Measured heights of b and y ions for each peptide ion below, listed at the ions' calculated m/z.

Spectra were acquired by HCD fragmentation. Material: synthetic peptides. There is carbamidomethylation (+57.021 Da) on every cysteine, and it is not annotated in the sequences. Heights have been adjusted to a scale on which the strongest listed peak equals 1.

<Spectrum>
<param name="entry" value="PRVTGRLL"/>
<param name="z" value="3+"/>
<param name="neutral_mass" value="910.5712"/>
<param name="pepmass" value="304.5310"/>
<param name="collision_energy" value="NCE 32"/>
<mz>127.584 132.102 177.118 227.642 245.186 254.161 334.204 353.230 390.746 401.287 407.767 454.277 458.309 511.299 559.356 658.425</mz>
<intensity>0.070 0.080 0.010 0.010 0.080 1.000 0.290 0.070 0.010 0.050 0.230 0.020 0.640 0.070 0.360 0.080</intensity>
<ion>"b2 2+" "y1" "b3 2+" "b4 2+" "y2" "b2" "b6 2+" "b3" "b7 2+" "y3" "y7 2+" "b4" "y4" "b5" "y5" "y6"</ion>
</Spectrum>

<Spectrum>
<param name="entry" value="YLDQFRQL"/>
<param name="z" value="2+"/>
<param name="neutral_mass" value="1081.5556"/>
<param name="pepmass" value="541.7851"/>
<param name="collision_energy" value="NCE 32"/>
<mz>132.102 260.160 277.155 392.182 416.262 563.330 691.389 806.416 919.500</mz>
<intensity>0.160 0.010 0.110 0.030 0.060 0.160 0.300 1.000 0.210</intensity>
<ion>"y1" "y2" "b2" "b3" "y3" "y4" "y5" "y6" "y7"</ion>
</Spectrum>

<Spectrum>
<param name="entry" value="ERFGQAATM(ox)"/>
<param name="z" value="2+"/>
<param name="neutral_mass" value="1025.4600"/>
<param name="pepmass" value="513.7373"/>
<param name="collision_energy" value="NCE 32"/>
<mz>166.053 267.101 286.151 309.653 338.138 345.172 380.690 409.175 431.214 433.219 490.241 618.299 689.337 760.374 861.421</mz>
<intensity>1.000 0.770 0.080 0.010 0.050 0.040 0.020 0.020 0.040 0.020 0.040 0.250 0.400 0.640 0.280</intensity>
<ion>"y1" "y2" "b2" "b5 2+" "y3" "b6 2+" "b7 2+" "y4" "b8 2+" "b3" "b4" "b5" "b6" "b7" "b8"</ion>
</Spectrum>